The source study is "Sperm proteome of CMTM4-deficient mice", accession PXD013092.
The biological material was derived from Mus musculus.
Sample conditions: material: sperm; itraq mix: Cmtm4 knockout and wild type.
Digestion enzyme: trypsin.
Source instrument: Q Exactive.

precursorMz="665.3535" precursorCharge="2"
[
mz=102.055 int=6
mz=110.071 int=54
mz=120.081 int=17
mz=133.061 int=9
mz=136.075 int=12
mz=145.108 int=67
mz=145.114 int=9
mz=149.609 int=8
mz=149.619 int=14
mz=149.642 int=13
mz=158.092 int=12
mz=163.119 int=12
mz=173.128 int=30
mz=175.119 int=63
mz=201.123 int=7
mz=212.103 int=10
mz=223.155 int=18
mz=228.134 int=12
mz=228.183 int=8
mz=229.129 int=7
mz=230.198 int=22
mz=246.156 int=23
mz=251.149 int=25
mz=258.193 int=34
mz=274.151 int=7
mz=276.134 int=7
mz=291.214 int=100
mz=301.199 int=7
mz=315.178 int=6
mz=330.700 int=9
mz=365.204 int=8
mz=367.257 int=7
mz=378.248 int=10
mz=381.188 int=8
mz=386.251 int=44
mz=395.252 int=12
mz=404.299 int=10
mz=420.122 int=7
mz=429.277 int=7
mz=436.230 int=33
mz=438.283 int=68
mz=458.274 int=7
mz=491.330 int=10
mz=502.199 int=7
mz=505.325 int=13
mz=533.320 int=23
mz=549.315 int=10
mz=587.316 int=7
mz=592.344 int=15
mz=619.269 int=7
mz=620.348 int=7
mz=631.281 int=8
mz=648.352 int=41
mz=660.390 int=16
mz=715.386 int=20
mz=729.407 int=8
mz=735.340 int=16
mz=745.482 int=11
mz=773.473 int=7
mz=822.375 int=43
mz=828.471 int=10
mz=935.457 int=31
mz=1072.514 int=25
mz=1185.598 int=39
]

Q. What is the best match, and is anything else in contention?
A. [iTRAQ4plex]-LHLSSPDNFR - almost certain

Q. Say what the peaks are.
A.
intact tag: 145.108
y(1): 175.119
imm. H: 110.071
y(7): 822.375
b(1): 258.193
y(3): 436.230
y(8): 935.457
y(9): 1072.514
a(1): 230.198
imm. F: 120.081
y(6): 735.340
b(2): 395.252
y(1)-NH3: 158.092
y(5)-NH3: 631.281
a(2): 367.257